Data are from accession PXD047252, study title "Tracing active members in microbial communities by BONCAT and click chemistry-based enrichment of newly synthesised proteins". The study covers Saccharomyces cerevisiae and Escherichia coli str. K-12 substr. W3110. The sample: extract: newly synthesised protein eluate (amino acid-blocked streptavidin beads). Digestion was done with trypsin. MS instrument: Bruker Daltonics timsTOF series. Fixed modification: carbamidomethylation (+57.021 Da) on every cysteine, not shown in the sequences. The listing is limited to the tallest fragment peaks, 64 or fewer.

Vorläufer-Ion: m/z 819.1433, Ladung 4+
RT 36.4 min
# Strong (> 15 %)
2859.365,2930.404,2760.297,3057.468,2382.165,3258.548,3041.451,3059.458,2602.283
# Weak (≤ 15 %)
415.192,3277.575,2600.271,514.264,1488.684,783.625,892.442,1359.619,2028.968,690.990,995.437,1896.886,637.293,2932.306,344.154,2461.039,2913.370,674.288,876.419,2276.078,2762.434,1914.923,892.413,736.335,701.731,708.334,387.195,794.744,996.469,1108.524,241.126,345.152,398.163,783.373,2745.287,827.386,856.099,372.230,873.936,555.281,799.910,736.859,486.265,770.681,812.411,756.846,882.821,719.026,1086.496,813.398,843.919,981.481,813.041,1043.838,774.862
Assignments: 637.293 y5, 708.334 y6 +A, 995.437 y9 +TGE, 1108.524 y10 +L, 1359.619 y12 +NH, 736.859 y13++ +I, 843.919 y15++ +DV, 2382.165 y21, 2600.271 y23 +FA, 2760.297 y24 +C, 2859.365 y25 +V, 2930.404 y26 +A, 1043.838 y28+++ +AQ, 344.154 b4, 415.192 b5 +A, 514.264 b6 +V, 674.288 b7 +C, 1488.684 b14, 1914.923 b18, 2028.968 b19 +N, 387.195 y3-H2O, 1896.886 y17-NH3, 2913.370 y26-NH3, 3041.451 y27-NH3, 398.163 b5-NH3, 736.335 b14-NH3++, 486.265 a6
Peptide call: SGAQAVCFAPDKQQVDVINHLTGEAMTETR
Match confidence: 99%
Mods: only the fixed ones
Chemical formula: C137H221N41O48S2
Monoisotopic mass: 3272.5554 Da
Mass error: -3.5 ppm
Matched intensity: 66%
Protein: Glyoxalase ElbB (elbB, P0ABU5)
Residues: 32-61
Measured neutral mass: 3272.544 Da
Order not shown by the fragments: S1-G2, A3-Q4, F8-A9, P10-Q14, D16-V17, T22-E24, M26-R30